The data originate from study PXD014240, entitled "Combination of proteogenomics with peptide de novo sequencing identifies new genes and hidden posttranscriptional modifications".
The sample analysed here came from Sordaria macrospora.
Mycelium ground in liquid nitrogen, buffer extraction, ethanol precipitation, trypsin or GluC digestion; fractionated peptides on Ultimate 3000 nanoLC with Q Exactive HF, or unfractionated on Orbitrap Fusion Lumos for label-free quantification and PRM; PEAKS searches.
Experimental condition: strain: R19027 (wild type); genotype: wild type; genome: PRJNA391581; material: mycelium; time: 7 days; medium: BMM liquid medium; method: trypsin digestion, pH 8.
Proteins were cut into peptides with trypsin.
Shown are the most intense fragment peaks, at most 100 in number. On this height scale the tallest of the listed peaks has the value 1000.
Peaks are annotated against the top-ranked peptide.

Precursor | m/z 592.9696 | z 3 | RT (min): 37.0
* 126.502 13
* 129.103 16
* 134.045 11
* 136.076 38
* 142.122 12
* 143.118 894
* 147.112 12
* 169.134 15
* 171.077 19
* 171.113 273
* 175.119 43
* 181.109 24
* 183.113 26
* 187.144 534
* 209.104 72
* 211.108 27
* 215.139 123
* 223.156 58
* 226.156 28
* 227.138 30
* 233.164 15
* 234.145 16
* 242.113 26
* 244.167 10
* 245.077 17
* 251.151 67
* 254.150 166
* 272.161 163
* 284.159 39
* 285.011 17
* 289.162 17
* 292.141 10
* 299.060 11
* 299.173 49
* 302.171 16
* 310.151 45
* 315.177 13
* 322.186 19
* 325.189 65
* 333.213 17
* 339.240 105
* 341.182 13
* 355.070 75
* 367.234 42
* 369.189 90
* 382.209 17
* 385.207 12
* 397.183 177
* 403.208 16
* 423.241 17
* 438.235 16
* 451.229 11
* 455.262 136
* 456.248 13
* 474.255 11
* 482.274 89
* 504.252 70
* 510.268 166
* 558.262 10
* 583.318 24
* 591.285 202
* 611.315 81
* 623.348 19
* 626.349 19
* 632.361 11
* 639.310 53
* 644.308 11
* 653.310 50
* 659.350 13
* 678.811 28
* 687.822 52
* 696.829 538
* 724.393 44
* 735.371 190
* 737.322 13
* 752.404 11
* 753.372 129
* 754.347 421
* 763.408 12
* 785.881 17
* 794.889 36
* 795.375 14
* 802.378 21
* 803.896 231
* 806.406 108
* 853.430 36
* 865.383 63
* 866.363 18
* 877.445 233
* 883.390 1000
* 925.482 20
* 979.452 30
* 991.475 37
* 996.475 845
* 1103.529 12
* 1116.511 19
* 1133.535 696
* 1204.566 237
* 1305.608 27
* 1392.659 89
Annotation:
136.076 → Imm-Y
143.118 → a2
171.113 → b2
175.119 → y1
181.109 → internal AH-CO
187.144 → internal IT-CO
209.104 → internal AH
215.139 → internal IT
223.156 → internal HI-CO
244.167 → a3
251.151 → internal HI
254.150 → b3-H2O
272.161 → b3
284.159 → internal TIS-H2O
289.162 → y2
292.141 → internal TAH-H2O
302.171 → internal TIS
310.151 → internal TAH
322.186 → internal AHI
367.234 → b4-H2O
382.209 → b8-H2O++
397.183 → internal STAH
403.208 → y3
451.229 → internal AHIE
504.252 → y4
558.262 → y9-H2O++
591.285 → y5
626.349 → b7-H2O
644.308 → y11-H2O++
653.310 → y11++
687.822 → y12-H2O++
696.829 → y12++
737.322 → y6-NH3
753.372 → y13++
754.347 → y6
763.408 → b8-H2O
794.889 → y14-H2O++
795.375 → y14-NH3++
803.896 → y14++
865.383 → y7-H2O
866.363 → y7-NH3
883.390 → y7
979.452 → y8-NH3
996.475 → y8
1116.511 → y9-NH3
1133.535 → y9
1204.566 → y10
1305.608 → y11
1392.659 → y12
Possible identities:
1. GITISTAHIEYSTNNR | 99%
Formula: C75H121N23O27
Explained intensity: 78%
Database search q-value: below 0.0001
Species: Sordaria macrospora
Measured neutral mass: 1775.887 Da